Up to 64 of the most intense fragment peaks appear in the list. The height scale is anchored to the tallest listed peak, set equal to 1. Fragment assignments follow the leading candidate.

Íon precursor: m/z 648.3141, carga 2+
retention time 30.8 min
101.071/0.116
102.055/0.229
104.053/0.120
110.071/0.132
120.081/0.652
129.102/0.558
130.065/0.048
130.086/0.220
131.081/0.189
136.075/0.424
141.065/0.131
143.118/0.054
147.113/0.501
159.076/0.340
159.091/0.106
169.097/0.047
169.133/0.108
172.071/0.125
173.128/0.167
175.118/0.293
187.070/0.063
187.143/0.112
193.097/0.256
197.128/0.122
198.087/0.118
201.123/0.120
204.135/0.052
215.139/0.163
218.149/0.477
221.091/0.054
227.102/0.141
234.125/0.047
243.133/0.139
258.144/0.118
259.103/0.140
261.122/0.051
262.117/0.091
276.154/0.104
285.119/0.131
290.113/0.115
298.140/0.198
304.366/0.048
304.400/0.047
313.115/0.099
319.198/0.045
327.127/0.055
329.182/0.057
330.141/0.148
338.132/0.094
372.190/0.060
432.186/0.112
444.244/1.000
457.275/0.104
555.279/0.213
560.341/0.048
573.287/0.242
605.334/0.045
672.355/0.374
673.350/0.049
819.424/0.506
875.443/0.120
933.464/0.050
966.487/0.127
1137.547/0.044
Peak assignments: 147.11 y1+ | 218.15 y2+ | 444.24 y4+ | 573.29 y5+ | 672.36 y6+ | 819.42 y7+ | 966.49 y8+ | 1137.55 y10+ | 159.08 b2+ | 330.14 b4+ | 129.10 y1-H2O+ | 130.09 y1-NH3+ | 201.12 y2-NH3+ | 329.18 y3-H2O+ | 555.28 y5-H2O+ | 141.07 b2-H2O+ | 198.09 b3-H2O+ | 313.12 b4-NH3+ | 131.08 a2+ | 172.07 GN internal | 227.10 EP internal | 234.13 NF-CO internal | 262.12 NF internal | 298.14 PEA internal | 102.06 Imm-E | 120.08 Imm-F
Ranking: {"SAGNFFVEPEAK": "high"}
Elemental formula: C59H86N14O19 | Monoisotopic mass: 1294.6194 Da | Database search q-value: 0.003 | Precursor neutral mass: 1294.614 Da

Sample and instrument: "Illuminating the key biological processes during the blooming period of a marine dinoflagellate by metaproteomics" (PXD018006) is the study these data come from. Source organism: Prorocentrum donghaiense. Experimental condition: material: cells (field phytoplankton); setting: coastal sea, dinoflagellate bloom area; extract: tryptic peptides, high-pH reversed-phase fraction. Enzyme: trypsin. Fragmentation was carried out by HCD, with Q Exactive HF as the instrument.